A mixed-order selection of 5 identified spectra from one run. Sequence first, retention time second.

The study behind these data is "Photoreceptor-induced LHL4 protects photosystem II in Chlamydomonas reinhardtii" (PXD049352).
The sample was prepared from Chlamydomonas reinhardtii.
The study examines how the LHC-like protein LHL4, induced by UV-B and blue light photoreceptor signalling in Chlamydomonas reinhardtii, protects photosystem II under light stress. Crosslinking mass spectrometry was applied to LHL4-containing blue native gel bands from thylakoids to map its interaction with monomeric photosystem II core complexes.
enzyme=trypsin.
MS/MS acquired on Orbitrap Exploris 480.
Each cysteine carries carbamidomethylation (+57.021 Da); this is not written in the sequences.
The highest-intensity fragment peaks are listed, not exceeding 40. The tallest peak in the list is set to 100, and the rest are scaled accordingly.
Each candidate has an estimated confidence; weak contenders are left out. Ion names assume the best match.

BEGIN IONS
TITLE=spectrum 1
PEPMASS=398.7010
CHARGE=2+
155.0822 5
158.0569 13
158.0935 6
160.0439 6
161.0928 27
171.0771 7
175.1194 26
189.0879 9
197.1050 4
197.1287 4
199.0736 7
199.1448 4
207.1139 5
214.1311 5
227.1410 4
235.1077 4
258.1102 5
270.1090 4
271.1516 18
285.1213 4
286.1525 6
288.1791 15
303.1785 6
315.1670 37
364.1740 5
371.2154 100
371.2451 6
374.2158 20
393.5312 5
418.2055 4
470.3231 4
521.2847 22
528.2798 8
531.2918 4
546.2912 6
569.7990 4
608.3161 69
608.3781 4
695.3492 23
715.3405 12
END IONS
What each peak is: 158.0935 [y1-NH3+], 161.0928 [a2+], 171.0771 [b2-H2O+], 175.1194 [y1+], 189.0879 [b2+], 207.1139 [int SF-CO], 235.1077 [int SF], 258.1102 [b3-H2O+], 286.1525 [y2-NH3+], 303.1785 [y2+], 374.2158 [y3+], 521.2847 [y4+], 608.3161 [y5+], 695.3492 [y6+]
ID: TSSFAQR
Estimated probability: 99%
Could also be: none found
Recorded at 16.1 min

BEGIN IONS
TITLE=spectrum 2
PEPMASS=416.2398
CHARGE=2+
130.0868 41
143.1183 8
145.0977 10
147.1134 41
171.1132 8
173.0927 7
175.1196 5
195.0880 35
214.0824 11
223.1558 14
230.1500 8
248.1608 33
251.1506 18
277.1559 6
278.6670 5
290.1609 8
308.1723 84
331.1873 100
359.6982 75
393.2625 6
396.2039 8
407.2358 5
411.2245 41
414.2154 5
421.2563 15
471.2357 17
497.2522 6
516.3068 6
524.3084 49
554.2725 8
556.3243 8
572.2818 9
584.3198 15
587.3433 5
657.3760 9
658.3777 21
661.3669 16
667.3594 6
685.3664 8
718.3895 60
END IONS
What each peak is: 130.0868 [y1-NH3+], 143.1183 [a2+], 147.1134 [y1+], 171.1132 [b2+], 195.0880 [int GH], 223.1558 [int HI-CO], 230.1500 [y2-H2O+], 248.1608 [y2+], 251.1506 [int HI], 277.1559 [int IY], 290.1609 [b3-H2O+], 308.1723 [b3+], 331.1873 [y5++], 359.6982 [y6++], 393.2625 [a4+], 407.2358 [precursor-H2O++], 411.2245 [y3+], 414.2154 [int HIY], 421.2563 [b4+], 471.2357 [int GHIY], 524.3084 [y4+], 556.3243 [a5+], 584.3198 [b5+], 657.3760 [a6+], 661.3669 [y5+], 667.3594 [b6-H2O+], 685.3664 [b6+], 718.3895 [y6+]
ID: LGHIYTK
Estimated probability: 99%
Could also be: none found
Recorded at 20.9 min

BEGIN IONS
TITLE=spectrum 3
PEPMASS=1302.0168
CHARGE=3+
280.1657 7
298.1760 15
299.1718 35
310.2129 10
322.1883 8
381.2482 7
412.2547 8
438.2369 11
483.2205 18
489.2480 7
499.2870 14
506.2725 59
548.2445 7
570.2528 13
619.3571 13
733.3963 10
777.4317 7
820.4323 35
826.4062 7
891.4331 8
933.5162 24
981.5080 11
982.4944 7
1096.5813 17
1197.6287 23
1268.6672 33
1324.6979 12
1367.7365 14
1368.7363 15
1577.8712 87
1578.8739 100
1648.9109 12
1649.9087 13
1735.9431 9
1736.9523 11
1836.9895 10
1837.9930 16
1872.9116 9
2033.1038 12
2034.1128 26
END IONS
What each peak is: 280.1657 [int ISP-H2O], 298.1760 [int ISP], 299.1718 [b3+], 310.2129 [int PIV], 381.2482 [int APIV], 412.2547 [b4+], 483.2205 [int PVNGD], 489.2480 [y4-NH3+], 499.2870 [b5+], 506.2725 [y4+], 619.3571 [y5+], 733.3963 [y6+], 820.4323 [y7+], 933.5162 [y8+], 981.5080 [b10+], 1096.5813 [y9+], 1197.6287 [y10+], 1268.6672 [y11+], 1324.6979 [b13+], 1367.7365 [y12+], 1368.7363 [y12+ isotope], 1577.8712 [y14+], 1578.8739 [y14+ isotope], 1648.9109 [y15+], 1649.9087 [y15+ isotope], 1735.9431 [y16+], 1736.9523 [y16+ isotope], 1836.9895 [y17+], 1837.9930 [y17+ isotope], 2033.1038 [y19+], 2034.1128 [y19+ isotope]
ID: AQVISPVNGDPFVGM[Oxidation]LETPVTSAPIVATYLSNLPAYR
Estimated probability: 99%
Could also be: none found
Recorded at 113.8 min

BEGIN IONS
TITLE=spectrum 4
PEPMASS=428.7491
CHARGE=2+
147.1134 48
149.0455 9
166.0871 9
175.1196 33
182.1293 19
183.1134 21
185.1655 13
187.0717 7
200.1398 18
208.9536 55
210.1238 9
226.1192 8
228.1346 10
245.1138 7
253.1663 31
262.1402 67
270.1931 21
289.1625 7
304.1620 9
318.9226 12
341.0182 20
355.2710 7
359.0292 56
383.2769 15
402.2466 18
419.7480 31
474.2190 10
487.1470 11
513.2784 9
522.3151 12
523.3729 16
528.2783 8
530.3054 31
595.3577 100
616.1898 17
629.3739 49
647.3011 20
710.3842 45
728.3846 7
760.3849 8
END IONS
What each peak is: 147.1134 [y1+], 245.1138 [y2-NH3+], 253.1663 [b2-NH3+], 262.1402 [y2+], 270.1931 [b2+], 383.2769 [b3+], 419.7480 [precursor-H2O++], 474.2190 [y4+], 595.3577 [b5+], 710.3842 [b6+]
ID: IRIPDDK
Estimated probability: 98%
Could also be: none found
Recorded at 28.5 min

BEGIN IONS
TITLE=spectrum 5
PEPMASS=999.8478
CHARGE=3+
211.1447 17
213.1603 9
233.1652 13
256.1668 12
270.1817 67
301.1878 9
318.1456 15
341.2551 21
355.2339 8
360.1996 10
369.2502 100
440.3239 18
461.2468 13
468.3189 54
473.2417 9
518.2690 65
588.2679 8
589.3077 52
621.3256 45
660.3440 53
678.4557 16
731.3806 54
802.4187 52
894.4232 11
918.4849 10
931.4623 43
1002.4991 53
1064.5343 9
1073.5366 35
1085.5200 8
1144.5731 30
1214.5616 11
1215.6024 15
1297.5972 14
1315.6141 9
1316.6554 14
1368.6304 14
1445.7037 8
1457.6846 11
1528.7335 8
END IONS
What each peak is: 211.1447 [int PL], 213.1603 [int VL], 270.1817 [b3+], 341.2551 [a4+], 360.1996 [y3+], 369.2502 [b4+], 440.3239 [a5+], 461.2468 [y4+], 468.3189 [b5+], 473.2417 [int PIFD], 518.2690 [y5+], 588.2679 [int PIFDD], 589.3077 [y6+], 660.3440 [y7+], 678.4557 [b7+], 731.3806 [y8+], 802.4187 [y9+], 931.4623 [y10+], 1002.4991 [y11+], 1073.5366 [y12+], 1144.5731 [y13+], 1215.6024 [y14+], 1316.6554 [y15+], 1445.7037 [y16+]
ID: GVLVVPLPIFDDSEAETAAAAEAAAAGTANR
Estimated probability: 99%
Could also be: none found
Recorded at 108.9 min